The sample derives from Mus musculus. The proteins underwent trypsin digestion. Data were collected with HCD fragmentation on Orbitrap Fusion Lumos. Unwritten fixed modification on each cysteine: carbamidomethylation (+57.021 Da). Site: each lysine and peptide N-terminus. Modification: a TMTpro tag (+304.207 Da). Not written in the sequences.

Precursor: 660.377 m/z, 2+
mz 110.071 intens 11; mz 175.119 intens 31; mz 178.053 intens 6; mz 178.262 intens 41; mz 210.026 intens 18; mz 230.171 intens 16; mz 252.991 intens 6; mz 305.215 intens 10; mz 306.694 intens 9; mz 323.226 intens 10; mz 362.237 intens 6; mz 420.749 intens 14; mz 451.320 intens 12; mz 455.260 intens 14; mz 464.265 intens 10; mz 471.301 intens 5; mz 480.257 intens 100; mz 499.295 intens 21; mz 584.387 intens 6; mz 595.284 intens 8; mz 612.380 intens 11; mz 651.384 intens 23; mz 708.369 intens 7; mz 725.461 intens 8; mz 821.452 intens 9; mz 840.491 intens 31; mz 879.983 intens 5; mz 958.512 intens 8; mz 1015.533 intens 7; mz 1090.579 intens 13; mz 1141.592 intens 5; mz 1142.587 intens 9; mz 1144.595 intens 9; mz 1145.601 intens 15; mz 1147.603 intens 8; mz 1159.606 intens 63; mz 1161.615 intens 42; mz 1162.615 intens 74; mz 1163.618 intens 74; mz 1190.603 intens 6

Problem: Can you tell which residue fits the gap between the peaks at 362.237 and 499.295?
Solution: The peaks are 137.058 apart, matching histidine (H) with residue mass 137.059.

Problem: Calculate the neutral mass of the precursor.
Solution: Computed: 1318.739 Da. Method: (m/z − 1.00728) × 2.

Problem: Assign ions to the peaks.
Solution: {"y1": 175.119, "y4": 480.257, "y5": 595.284, "y6": 708.369, "y7": 821.452, "y8": 958.512, "b1": 362.237, "b2": 499.295, "b3": 612.380, "b4": 725.461, "b5": 840.491, "b5²⁺": 420.749, "b6²⁺": 464.265, "b6-H2O²⁺": 455.260, "a2": 471.301, "a3": 584.387, "imm(H)": 110.071, "whole tag": 305.215}

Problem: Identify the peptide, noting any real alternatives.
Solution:
* GHLLDSFAR	0.99

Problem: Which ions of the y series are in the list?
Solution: y1, y4, y5, y6, y7 and y8.